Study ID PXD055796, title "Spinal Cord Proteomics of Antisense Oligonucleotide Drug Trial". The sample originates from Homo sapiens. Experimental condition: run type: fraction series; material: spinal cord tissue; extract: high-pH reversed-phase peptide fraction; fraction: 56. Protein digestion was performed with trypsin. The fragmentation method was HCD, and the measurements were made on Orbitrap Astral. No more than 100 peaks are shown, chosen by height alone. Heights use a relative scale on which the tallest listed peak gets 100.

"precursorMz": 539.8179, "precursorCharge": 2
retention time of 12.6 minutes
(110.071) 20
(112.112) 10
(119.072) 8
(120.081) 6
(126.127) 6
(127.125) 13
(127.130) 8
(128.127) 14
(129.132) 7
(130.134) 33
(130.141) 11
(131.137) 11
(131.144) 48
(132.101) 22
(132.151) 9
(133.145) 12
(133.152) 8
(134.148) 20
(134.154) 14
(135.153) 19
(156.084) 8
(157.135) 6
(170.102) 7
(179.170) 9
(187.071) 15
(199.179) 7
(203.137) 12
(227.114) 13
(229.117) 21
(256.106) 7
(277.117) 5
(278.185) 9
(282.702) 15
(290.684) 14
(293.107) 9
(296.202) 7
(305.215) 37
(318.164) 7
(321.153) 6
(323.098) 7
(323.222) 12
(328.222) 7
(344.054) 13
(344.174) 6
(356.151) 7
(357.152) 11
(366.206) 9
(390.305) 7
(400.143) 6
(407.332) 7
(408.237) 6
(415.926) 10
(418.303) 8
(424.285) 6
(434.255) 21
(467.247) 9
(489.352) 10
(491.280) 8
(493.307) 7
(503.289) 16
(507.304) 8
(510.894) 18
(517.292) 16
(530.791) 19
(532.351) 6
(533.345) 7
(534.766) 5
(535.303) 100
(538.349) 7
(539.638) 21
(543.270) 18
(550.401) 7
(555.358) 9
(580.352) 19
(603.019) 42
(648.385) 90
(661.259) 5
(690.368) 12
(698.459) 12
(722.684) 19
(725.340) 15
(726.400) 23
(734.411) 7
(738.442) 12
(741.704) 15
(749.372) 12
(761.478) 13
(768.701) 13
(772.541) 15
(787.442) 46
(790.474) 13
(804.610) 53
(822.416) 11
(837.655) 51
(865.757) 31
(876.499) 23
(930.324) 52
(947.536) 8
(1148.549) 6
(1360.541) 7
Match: [TMTpro]-ETLLDAI
ID confidence: high
Calculated monoisotopic mass: 1077.6242 Da
Error: -2.8 ppm
Protein match: Collagen alpha-1(XIV) chain (COL14A1, Q05707)
Protein's organism: Homo sapiens
Cleavage: one end was not made by the enzyme
Peak annotations: 535.303 = b2; 648.385 = b3; 131.144 = reporter ion; 305.215 = whole tag; 130.134 = reporter ion; 876.499 = b5; 434.255 = b1; 134.148 = reporter ion; 135.153 = reporter ion; 517.292 = b2-H2O; 134.154 = reporter ion; 128.127 = reporter ion; 127.125 = reporter ion; 761.478 = b4; 203.137 = y2; 133.145 = reporter ion; 130.141 = reporter ion; 131.137 = reporter ion; 132.151 = reporter ion; 507.304 = a2; 133.152 = reporter ion; 127.130 = reporter ion; 947.536 = b6; 129.132 = reporter ion; 318.164 = y3; 328.222 = internal-TLL; 126.127 = reporter ion